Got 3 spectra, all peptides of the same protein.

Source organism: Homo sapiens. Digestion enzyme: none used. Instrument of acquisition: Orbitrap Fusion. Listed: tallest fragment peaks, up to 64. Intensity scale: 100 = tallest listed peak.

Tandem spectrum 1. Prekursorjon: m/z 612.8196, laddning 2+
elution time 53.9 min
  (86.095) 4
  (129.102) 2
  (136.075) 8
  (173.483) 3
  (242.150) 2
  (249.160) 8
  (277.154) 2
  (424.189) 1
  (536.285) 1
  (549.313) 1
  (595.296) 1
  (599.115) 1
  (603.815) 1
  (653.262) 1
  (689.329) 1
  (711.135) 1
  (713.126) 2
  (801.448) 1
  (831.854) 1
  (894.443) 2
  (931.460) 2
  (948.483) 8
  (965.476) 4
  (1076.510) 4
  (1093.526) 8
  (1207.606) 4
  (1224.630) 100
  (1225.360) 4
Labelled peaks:
m/z 86.095: imm(L/I)
m/z 136.075: imm(Y)
m/z 242.150: y2-H2O
m/z 249.160: a2
m/z 277.154: b2
m/z 424.189: b3
m/z 603.815: precursor-H2O++
m/z 653.262: b5
m/z 801.448: y7
m/z 894.443: b7
m/z 931.460: y8-NH3
m/z 948.483: y8
m/z 965.476: b8
m/z 1076.510: b9-NH3
m/z 1093.526: b9
m/z 1224.630: precursor
Proposed sequence: YIM[Oxidation]DNKLAQI
Confidence in the match: confident, 99%

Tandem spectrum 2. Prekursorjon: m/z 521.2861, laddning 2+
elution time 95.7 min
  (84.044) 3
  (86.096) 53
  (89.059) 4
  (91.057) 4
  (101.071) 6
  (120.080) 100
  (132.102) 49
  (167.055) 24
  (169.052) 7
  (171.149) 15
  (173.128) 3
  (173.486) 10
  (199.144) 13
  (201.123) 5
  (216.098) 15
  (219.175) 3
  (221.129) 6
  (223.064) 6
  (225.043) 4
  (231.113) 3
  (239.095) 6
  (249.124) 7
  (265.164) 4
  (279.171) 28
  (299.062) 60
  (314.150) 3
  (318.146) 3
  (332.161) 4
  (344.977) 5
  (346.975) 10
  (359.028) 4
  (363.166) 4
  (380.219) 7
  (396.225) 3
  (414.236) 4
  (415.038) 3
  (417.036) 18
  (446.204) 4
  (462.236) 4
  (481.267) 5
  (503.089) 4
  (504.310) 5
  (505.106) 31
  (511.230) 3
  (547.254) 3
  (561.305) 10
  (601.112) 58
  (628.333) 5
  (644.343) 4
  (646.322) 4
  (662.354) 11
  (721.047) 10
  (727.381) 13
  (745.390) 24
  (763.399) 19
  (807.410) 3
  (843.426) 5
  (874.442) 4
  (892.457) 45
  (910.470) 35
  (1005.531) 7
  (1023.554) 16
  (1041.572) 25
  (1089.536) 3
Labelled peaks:
m/z 84.044: imm(Q-NH3)
m/z 86.096: imm(L/I)
m/z 101.071: imm(Q)
m/z 120.080: imm(F)
m/z 132.102: y1
m/z 171.149: a2
m/z 199.144: b2
m/z 216.098: internal SQ
m/z 221.129: internal FT-CO
m/z 231.113: internal FT-H2O
m/z 249.124: internal FT
m/z 279.171: y2
m/z 363.166: internal SQF
m/z 380.219: y3
m/z 396.225: b4-H2O
m/z 414.236: b4
m/z 462.236: internal VSQF
m/z 481.267: y4
m/z 561.305: b5
m/z 628.333: y5
m/z 644.343: b6-H2O
m/z 662.354: b6
m/z 745.390: b7-H2O
m/z 763.399: b7
m/z 843.426: y7
m/z 892.457: b8-H2O
m/z 910.470: b8
Proposed sequence: VVSQFTTFL
Confidence in the match: confident, 99%

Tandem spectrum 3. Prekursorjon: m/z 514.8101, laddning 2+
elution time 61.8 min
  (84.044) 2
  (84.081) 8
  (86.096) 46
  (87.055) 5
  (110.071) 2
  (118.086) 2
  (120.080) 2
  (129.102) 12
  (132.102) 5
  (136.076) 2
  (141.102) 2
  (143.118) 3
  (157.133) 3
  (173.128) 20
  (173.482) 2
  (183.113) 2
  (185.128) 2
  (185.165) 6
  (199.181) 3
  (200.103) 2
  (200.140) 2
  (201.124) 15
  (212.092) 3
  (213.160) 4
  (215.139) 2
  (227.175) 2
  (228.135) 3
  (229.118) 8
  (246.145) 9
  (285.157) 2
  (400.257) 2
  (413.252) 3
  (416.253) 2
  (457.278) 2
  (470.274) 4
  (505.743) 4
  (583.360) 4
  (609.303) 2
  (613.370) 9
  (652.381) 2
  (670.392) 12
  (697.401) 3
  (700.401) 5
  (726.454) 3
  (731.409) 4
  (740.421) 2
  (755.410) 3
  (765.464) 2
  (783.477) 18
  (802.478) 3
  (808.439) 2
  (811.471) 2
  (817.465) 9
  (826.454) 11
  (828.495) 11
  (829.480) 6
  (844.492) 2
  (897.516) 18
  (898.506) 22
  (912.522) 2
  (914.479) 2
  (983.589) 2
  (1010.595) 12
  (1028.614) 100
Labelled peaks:
m/z 84.081: imm(K-NH3)
m/z 86.096: imm(L/I)
m/z 87.055: imm(N)
m/z 132.102: y1
m/z 173.128: a2
m/z 183.113: b2-H2O
m/z 200.140: internal KA
m/z 201.124: b2
m/z 228.135: y2-H2O
m/z 229.118: y2-NH3
m/z 246.145: y2
m/z 285.157: internal GLN
m/z 400.257: b4
m/z 416.253: y4
m/z 457.278: b5
m/z 613.370: b7
m/z 652.381: b8-H2O
m/z 670.392: b8
m/z 700.401: y8
m/z 765.464: b9-H2O
m/z 783.477: b9
m/z 811.471: y9-NH3
m/z 828.495: y9
m/z 897.516: b10
m/z 1028.614: precursor
Proposed sequence: SLKAGGVGLNL
Confidence in the match: confident, 99%

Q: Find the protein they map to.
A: Helicase-like transcription factor (HLTF, Q14527).

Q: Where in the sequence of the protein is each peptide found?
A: YIMDNKLAQI (121-130), VVSQFTTFL (856-864), SLKAGGVGLNL (911-921).

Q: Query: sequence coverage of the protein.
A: Of 1009 residues, they cover 30 (3%).